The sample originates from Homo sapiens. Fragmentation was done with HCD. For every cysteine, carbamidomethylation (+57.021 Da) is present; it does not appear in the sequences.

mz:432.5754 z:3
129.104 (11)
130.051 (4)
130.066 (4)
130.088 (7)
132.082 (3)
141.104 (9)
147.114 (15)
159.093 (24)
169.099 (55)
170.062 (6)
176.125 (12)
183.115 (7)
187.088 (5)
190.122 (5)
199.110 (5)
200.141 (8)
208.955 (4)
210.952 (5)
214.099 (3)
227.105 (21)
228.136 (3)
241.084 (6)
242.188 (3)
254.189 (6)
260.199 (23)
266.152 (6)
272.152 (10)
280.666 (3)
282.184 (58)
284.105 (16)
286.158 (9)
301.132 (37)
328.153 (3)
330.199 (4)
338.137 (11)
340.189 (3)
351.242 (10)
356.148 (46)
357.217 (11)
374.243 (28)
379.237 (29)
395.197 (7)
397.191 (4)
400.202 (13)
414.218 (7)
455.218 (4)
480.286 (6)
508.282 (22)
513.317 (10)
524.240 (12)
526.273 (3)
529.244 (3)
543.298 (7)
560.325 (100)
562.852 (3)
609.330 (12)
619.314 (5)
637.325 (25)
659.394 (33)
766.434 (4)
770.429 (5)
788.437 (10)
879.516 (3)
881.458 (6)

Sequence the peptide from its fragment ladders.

The precursor's neutral mass is 1294.704 Da, given m/z 432.5754 and charge 3+.

y ions: C-terminus first, starting mass water plus a proton (19.018):
y1 147.114: +128.096 = K
y2 260.199: +113.085 = L/I
y3 374.243: +114.044 = N
y4 560.325: +186.082 = W
y5 659.394: +99.069 = V
y6 788.437: +129.043 = E
Going from the last y ion to the whole peptide (MH+): 507.27 = an open gap

b series, reading in from the N-terminus, initial value a proton (1.007):
b2 169.099: +168.092 = a gap, perhaps A + P
b3 282.184: +113.085 = L/I
b4 379.237: +97.053 = P
b5 508.282: +129.045 = E
b6 637.325: +129.043 = E

That gives [gap 168.092]LPEEVWNLK; these steps do not settle the rest. L = Leu or Ile.

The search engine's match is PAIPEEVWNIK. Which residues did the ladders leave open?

168.092: PA, 168.090 by calculation
The peptide's calculated mass is 1294.692 Da.

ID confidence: very strong
Marked peaks: 129.104 (y1-H2O+), 130.088 (y1-NH3+), 141.104 (a2+), 147.114 (y1+), 159.093 (imm(W)), 169.099 (b2+), 199.110 (int. PE-CO), 200.141 (int. NI-CO), 227.105 (int. PE), 228.136 (int. NI), 242.188 (y2-H2O+), 254.189 (a3+), 260.199 (y2+), 272.152 (y4-NH3++), 280.666 (y4++), 282.184 (b3+), 286.158 (int. VW), 301.132 (int. WN), 330.199 (y5++), 338.137 (int. PEE-H2O), 340.189 (int. IPE), 351.242 (a4+), 356.148 (int. PEE), 357.217 (y3-NH3+), 374.243 (y3+), 379.237 (b4+), 400.202 (int. VWN), 414.218 (int. WNI), 455.218 (int. PEEV), 480.286 (a5+), 508.282 (b5+), 529.244 (int. EVWN), 543.298 (y4-NH3+), 560.325 (y4+), 609.330 (a6+), 619.314 (b6-H2O+), 637.325 (b6+), 659.394 (y5+), 770.429 (y6-H2O+), 788.437 (y6+)